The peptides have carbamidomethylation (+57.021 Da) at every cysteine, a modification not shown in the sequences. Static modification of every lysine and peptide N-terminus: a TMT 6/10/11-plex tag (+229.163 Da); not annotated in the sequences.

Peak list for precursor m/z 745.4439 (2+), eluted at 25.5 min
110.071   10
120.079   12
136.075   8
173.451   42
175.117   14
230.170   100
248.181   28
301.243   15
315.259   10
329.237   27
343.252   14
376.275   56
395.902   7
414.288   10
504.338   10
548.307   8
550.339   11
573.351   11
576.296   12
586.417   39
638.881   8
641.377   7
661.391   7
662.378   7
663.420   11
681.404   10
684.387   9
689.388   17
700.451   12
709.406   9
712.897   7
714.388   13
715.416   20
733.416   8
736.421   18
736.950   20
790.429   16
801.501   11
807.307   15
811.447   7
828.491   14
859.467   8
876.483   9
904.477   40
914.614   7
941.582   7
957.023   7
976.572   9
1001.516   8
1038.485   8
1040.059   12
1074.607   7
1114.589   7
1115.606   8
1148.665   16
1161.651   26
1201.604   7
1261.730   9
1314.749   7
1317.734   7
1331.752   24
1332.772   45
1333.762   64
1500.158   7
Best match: VSCLTNPLK, secure
PTMs: only the fixed ones
Elemental formula: C60[13C]8H118N14[15N]2O18S
Theoretical neutral mass: 1488.8740 Da
Precursor mass error: -0.5 ppm
Explained intensity: 39%
Backbone bonds with an ion: 8 of 8
Order taken from the database: none
Annotation: 230.17: intact tag, 376.28: y1, 904.48: b6, 586.42: y3, 329.24: b1, 1161.65: y8, 689.39: b4, 790.43: b5, 301.24: a1, 700.45: y4, 576.30: b3, 801.50: y5, 876.48: a6, 1001.52: b7, 548.31: a3, 1074.61: y7, 661.39: a4

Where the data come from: The sample material stems from Arabidopsis thaliana. Sample conditions: material: seedling. Protease used: trypsin. Spectra were recorded on Q Exactive using HCD fragmentation.